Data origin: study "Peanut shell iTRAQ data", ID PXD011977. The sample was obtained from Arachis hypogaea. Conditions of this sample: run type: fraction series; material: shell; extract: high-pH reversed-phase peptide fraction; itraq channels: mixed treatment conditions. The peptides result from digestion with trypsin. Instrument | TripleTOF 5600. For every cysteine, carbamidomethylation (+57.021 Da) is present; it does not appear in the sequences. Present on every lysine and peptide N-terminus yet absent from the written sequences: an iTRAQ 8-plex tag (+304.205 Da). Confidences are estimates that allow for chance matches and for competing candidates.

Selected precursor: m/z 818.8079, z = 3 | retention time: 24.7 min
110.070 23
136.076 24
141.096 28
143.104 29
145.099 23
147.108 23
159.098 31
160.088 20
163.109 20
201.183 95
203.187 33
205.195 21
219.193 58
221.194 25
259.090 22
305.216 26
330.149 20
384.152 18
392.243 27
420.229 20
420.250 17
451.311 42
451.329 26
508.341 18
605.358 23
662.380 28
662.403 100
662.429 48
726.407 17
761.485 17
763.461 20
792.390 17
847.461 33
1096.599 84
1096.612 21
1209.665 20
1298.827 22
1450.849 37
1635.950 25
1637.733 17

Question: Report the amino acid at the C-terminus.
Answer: K, that is, lysine.

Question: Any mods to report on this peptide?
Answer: No, none.

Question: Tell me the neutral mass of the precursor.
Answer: 2453.402 Da, obtained as 3 × (m/z − 1.00728).

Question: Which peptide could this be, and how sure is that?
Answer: DKEDILQWGVPNK
How sure: 0.99

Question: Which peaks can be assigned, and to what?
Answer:
- 305.22: tag ion
- 392.24: a1
- 451.31: y1
- 605.36: b5++
- 662.40: y3
- 761.49: y4
- 847.46: b9++
- 1096.61: b4
- 1450.85: b7

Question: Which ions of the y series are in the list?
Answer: y1, y3 and y4.